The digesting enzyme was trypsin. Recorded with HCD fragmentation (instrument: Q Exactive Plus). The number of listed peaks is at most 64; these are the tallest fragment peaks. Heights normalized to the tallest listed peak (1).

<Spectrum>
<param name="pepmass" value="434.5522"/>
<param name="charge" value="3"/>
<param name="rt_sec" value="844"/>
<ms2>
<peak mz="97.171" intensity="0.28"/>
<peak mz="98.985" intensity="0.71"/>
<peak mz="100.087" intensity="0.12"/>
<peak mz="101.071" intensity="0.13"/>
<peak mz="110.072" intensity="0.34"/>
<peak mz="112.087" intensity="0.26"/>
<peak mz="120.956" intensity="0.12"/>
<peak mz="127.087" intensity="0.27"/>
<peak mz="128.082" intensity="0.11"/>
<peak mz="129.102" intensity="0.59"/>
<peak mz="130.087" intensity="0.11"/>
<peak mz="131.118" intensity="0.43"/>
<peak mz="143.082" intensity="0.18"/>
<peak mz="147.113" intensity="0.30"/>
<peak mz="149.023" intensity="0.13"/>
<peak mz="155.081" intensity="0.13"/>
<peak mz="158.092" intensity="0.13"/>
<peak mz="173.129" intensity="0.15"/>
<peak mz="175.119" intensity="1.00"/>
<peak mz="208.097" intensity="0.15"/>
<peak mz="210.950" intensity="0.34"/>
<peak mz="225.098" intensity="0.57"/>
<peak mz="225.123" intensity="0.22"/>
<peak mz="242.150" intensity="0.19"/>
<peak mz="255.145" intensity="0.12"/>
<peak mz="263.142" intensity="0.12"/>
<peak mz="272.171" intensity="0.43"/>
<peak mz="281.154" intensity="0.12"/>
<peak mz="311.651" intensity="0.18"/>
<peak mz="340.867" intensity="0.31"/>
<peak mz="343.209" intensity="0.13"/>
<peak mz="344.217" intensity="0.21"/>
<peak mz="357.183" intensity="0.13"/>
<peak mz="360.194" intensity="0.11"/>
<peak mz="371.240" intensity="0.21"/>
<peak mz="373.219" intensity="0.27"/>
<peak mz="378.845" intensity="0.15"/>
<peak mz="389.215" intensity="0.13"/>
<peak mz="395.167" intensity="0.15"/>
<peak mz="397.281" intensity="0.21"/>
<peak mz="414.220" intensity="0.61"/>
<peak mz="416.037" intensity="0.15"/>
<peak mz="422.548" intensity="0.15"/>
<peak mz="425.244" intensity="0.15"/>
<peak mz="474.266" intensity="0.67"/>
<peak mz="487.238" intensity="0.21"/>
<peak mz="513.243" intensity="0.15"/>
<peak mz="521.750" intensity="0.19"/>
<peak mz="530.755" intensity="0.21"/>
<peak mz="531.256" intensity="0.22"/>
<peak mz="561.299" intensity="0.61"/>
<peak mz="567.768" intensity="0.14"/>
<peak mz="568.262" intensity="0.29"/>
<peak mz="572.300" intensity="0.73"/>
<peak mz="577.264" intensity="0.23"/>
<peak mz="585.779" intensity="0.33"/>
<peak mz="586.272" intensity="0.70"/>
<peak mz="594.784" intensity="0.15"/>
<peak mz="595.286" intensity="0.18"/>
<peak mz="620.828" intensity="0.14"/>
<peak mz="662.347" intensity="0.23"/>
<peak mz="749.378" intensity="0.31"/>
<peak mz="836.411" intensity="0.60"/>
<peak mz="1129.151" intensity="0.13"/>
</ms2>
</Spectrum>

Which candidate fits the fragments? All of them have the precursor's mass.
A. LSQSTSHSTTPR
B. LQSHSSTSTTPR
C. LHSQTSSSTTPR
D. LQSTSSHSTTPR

LQSHSSTSTTPR (B).

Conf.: 99%
Ion assignments:
101.071 Q immonium
110.072 H immonium
112.087 R-17 immonium
158.092 y1-17
175.119 y1
225.098 int SH
225.123 b2-17
242.150 b2
255.145 y2-17
272.171 y2
281.154 y5^2
311.651 b6-18^2
373.219 y3
474.266 y4
487.238 y9^2
521.750 y10-18^2
530.755 y10^2
531.256 y10^2+i
561.299 y5
585.779 y11-18^2
586.272 y11-17^2
594.784 y11^2
595.286 y11^2+i
662.347 y6
749.378 y7
836.411 y8